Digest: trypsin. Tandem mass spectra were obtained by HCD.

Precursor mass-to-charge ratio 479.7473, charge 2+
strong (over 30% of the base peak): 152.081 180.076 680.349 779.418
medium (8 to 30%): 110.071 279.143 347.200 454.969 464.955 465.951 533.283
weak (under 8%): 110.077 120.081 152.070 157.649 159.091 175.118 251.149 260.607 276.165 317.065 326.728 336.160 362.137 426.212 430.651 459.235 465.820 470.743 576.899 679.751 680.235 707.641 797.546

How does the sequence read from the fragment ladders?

With m/z 479.7473 and charge 2+, the precursor has a neutral mass of 957.480 Da.

y series read C-terminus first; origin at water plus a proton (19.018):
y1 175.118: +156.100 = R
y2 276.165: +101.047 = T
y3 347.200: +71.035 = A
y4 533.283: +186.083 = W
y5 680.349: +147.066 = F
y6 779.418: +99.069 = V
Difference between MH+ and the last y ion: 179.07 = H with the terminal +42.01

b ions read from the N-terminal end; the starting point is a proton (1.007):
b1 180.076: +179.069 = H with the terminal +42.01
b2 279.143: +99.067 = V
b3 426.212: +147.069 = F

Calculated mass 957.482 Da; matched peptide [Acetyl]-HVFWATR.

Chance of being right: 0.99
Peak assignments:
110.07,Imm-H
120.08,Imm-F
152.08,a1
159.09,Imm-W
175.12,y1
180.08,b1
251.15,a2
276.17,y2
279.14,b2
347.20,y3
426.21,b3
470.74,parent-H2O^2
533.28,y4
680.35,y5
779.42,y6